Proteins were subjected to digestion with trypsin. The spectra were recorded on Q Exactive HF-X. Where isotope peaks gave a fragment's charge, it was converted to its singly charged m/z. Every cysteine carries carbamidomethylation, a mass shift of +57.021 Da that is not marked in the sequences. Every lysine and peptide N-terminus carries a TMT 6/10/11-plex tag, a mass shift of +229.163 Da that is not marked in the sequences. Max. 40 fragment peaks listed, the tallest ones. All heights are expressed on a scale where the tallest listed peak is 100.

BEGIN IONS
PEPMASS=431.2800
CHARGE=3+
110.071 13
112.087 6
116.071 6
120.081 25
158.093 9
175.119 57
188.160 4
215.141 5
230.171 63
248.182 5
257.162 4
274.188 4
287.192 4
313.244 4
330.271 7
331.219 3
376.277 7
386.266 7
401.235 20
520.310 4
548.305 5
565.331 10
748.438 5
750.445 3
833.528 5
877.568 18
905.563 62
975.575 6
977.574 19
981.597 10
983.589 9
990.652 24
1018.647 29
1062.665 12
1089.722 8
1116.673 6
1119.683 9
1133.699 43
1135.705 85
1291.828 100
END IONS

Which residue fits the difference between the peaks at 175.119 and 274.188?
Between the peaks lies a gap of 99.069, matching valine (V), for which the residue mass is 99.068.

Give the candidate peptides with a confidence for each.
GNFKLVR (confidence 0.99)

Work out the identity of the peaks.
immonium R-NH3	112.09
immonium F	120.08
y1-NH3	158.09
y1	175.12
tag ion	230.17
y2-NH3	257.16
y2	274.19
b1	287.19
b2	401.24
a3	520.31
b3	548.31
a4	877.57
b4	905.56
a5	990.65
b5	1018.65
p	1291.83

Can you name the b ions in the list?
b1, b2, b3, b4 and b5.

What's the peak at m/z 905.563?
The ion b4 gives the peak at m/z 905.563; it corresponds to the first 4 residues (GNFK), charge 1+.